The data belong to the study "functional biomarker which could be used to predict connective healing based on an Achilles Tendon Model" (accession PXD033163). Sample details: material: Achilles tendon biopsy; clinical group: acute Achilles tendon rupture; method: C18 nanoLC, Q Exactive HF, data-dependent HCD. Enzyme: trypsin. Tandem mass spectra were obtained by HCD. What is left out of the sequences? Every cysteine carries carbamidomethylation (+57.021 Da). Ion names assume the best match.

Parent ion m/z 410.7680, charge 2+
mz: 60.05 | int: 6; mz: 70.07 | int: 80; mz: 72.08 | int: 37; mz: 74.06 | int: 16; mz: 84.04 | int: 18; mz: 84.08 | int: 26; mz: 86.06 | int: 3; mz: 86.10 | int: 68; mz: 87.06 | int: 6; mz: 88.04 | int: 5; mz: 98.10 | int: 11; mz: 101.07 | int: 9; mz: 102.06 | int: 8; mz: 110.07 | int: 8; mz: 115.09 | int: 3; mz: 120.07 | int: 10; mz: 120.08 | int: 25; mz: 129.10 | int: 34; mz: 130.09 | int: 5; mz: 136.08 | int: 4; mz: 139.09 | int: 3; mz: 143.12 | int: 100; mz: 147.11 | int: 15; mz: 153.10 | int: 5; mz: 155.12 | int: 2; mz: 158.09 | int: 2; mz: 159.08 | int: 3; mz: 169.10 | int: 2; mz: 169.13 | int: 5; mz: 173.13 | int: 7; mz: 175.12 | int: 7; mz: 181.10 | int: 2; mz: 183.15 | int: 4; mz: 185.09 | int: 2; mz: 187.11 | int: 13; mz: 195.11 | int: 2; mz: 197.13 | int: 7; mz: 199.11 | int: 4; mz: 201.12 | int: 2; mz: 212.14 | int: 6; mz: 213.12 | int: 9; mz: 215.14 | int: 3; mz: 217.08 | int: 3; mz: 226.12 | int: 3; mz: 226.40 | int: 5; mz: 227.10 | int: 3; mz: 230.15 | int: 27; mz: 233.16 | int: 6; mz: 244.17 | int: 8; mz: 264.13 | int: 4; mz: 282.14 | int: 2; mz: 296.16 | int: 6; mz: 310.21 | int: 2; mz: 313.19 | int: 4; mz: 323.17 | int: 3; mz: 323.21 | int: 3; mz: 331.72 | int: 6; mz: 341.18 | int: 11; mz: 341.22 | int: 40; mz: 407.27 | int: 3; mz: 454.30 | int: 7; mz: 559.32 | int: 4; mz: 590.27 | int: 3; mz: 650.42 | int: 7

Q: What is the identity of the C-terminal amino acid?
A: Lysine, i.e. K.

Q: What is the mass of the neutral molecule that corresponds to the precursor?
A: Computed: 819.521 Da. Method: (m/z − 1.00728) × 2.

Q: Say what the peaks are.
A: 147.11 y1, 244.17 y2, 341.22 y3, 454.30 y4, 650.42 y6, 129.10 y1-H2O, 130.09 y1-NH3, 323.21 y3-H2O, 153.10 b2-H2O, 143.12 a2, 169.13 int. VP-CO, 195.11 int. PP, 197.13 int. VP, 310.21 int. PVI, 407.27 int. PVIP, 70.07 imm. P, 72.08 imm. V, 84.08 imm. K-NH3, 86.10 imm. L/I

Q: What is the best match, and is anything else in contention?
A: AVPVIPPK
Confidence in the match: confident

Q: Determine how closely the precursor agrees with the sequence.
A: The error is -0.5 ppm relative to the theoretical m/z of 410.7682.

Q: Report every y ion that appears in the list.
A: y1, y2, y3, y4 and y6.

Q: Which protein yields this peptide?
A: Rho GTPase-activating protein 31 (ARHGAP31, Q2M1Z3), residues 1199 to 1206.

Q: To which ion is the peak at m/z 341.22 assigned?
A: m/z 341.22 = y3; the last 3 residues (PPK), charge 1+.